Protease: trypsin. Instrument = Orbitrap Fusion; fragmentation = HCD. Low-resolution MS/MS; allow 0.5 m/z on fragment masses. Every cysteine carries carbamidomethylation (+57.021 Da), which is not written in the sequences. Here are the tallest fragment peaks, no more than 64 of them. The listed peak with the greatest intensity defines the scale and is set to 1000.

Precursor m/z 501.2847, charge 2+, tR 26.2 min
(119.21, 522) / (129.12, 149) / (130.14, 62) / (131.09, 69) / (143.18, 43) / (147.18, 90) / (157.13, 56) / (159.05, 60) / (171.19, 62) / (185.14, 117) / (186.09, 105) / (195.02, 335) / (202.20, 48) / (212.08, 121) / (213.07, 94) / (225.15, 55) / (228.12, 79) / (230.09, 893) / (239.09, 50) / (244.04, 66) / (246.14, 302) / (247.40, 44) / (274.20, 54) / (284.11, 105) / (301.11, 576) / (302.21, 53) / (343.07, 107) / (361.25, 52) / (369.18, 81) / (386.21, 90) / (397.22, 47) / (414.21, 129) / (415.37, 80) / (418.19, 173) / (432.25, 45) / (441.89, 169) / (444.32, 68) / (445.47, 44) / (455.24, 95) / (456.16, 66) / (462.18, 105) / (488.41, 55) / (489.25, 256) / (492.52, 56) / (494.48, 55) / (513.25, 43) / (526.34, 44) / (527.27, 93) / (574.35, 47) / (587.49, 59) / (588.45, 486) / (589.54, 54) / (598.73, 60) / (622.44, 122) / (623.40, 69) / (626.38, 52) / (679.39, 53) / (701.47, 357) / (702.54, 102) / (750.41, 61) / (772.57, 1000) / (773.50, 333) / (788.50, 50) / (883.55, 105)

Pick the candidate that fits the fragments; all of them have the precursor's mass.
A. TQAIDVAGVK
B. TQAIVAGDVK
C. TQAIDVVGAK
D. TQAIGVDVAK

Option B. Counting the matched b and y ions gives 8 for A, 12 for B, 7 for C and 8 for D.

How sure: 99%
Fragment assignments:
- y8, 772.57
- b2, 230.09
- b3, 301.11
- y6, 588.45
- y7, 701.47
- y8 isotope, 773.50
- y2, 246.14
- y5, 489.25
- y4, 418.19
- y9-H2O++, 441.89
- y1-H2O, 129.12
- b4, 414.21
- b2-H2O, 212.08
- y9-NH3, 883.55
- b3-NH3, 284.11
- y7 isotope, 702.54
- y1, 147.18
- a4, 386.21
- y2-H2O, 228.12
- y6 isotope, 589.54
- y3, 361.25
- a2, 202.20
- b4-NH3, 397.22
- b5, 513.25